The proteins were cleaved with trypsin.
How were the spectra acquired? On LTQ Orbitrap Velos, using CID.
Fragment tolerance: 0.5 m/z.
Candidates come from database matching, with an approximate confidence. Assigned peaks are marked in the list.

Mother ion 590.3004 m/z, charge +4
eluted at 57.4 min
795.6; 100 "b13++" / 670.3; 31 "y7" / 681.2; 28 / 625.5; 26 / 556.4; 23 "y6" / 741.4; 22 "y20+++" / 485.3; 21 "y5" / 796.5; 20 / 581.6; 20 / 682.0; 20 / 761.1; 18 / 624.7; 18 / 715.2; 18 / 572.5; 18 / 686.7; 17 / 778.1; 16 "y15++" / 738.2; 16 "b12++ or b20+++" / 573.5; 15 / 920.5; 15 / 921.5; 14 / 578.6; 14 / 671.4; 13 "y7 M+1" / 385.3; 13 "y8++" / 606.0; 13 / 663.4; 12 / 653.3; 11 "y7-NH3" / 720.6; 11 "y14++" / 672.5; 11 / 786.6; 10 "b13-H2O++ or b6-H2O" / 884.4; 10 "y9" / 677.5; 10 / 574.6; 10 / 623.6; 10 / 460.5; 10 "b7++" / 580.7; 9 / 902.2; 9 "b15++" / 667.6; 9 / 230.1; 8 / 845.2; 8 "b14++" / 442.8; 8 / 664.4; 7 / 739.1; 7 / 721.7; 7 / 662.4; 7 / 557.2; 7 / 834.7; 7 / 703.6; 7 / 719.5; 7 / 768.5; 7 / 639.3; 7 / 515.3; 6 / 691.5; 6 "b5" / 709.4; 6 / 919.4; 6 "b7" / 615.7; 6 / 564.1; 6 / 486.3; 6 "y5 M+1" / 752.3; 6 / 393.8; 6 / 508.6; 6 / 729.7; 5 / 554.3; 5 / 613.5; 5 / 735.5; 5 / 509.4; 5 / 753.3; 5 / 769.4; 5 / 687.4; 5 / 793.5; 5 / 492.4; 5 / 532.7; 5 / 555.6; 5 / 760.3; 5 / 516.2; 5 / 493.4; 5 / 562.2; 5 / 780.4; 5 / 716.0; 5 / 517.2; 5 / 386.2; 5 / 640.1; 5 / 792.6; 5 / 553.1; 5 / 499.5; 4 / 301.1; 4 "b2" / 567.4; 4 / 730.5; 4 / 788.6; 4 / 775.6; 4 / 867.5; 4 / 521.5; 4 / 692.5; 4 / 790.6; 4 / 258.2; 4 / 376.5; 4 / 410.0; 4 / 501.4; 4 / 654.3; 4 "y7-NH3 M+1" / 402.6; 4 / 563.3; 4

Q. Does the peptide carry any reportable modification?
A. No modification to report.

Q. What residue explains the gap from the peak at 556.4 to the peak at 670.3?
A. The two peaks differ by 113.9; this matches asparagine (N), residue mass 114.0.

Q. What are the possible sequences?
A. HYFDKIDTIDILDVNAGSHGK [very high]

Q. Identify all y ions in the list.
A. y5, y6, y7, y8, y9, y14, y15 and y20.

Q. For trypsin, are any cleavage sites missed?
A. Yes; the enzyme missed 1, after K5.

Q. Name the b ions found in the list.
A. b2, b5, b7, b13, b14 and b15.